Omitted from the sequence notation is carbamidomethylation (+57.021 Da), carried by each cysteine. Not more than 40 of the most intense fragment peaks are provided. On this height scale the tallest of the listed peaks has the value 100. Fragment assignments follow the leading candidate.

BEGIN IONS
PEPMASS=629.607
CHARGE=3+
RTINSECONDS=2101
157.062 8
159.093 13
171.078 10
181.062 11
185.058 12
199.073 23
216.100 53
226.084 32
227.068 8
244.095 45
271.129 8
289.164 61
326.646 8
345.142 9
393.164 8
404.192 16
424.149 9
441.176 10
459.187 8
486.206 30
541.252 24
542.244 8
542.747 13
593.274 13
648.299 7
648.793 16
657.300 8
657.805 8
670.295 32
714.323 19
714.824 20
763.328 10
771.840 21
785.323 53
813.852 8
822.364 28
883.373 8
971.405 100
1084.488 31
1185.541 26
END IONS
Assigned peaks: {"159.093": "imm(W)", "216.100": "a2", "226.084": "b2-H2O", "227.068": "b2-NH3", "244.095": "b2", "271.129": "y4++", "289.164": "y2", "326.646": "y5-H2O++", "345.142": "b3", "393.164": "y6++", "404.192": "y3", "441.176": "b4-H2O", "459.187": "b4", "486.206": "y7++", "541.252": "y4", "542.747": "y8++", "593.274": "y9++", "648.299": "y10-H2O++", "648.793": "y10-NH3++", "657.300": "y10++", "657.805": "y10++ isotope", "670.295": "y5", "714.824": "y11++", "763.328": "y12-NH3++", "771.840": "y12++", "785.323": "y6", "813.852": "y13-NH3++", "822.364": "y13++", "971.405": "y7", "1084.488": "y8", "1185.541": "y9"}
Best hit: NETNN(deam)QTIWDEHDNR, about even, 60% or NETN(deam)NQTIWDEHDNR, less likely, 20% or NETNNQ(deam)TIWDEHDNR, less likely, 10%
The site of the modification is ambiguous.
Source protein: Tektin-2 (TEKT2, Q9UIF3) | Residues: 47-61 | Organism: Homo sapiens | Measured neutral mass: 1885.799 Da

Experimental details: The sample comes from Homo sapiens. The proteins had been digested by trypsin. Fragmentation method: HCD.